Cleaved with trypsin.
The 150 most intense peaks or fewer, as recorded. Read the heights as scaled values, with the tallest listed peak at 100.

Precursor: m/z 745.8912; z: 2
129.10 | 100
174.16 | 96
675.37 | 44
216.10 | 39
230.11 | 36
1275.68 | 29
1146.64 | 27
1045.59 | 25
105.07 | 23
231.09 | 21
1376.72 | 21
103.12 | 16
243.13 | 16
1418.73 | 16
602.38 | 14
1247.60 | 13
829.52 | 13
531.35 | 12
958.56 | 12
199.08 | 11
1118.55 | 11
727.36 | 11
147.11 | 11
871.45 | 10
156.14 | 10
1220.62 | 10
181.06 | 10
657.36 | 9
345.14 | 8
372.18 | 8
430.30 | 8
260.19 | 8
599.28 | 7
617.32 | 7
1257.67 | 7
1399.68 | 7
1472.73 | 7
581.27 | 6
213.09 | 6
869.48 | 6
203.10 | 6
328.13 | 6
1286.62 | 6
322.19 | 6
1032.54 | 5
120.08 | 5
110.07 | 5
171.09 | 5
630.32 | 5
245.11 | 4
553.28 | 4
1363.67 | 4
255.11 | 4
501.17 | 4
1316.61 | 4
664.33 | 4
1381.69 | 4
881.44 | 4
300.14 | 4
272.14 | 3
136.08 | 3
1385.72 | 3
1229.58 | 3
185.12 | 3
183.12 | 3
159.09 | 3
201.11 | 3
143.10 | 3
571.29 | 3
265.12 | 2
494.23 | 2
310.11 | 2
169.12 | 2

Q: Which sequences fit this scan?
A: SQETSENLATGILK
Est. probability: 0.99

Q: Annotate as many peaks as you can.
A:
* 531.35 = y5
* 602.38 = y6
* 829.52 = y8
* 958.56 = y9
* 1045.59 = y10
* 1146.64 = y11
* 1275.68 = y12
* 216.10 = b2
* 345.14 = b3
* 129.10 = y1-H2O
* 1257.67 = y12-H2O
* 1385.72 = y13-H2O
* 230.11 = ATG internal

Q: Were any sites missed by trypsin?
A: Zero.

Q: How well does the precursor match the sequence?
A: The error is +3.7 ppm, given a calculated m/z of 745.8885.

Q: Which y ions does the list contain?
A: y5, y6, y8, y9, y10, y11 and y12.

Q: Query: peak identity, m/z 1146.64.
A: m/z 1146.64: y11, the last 11 residues (TSENLATGILK), charge 1+.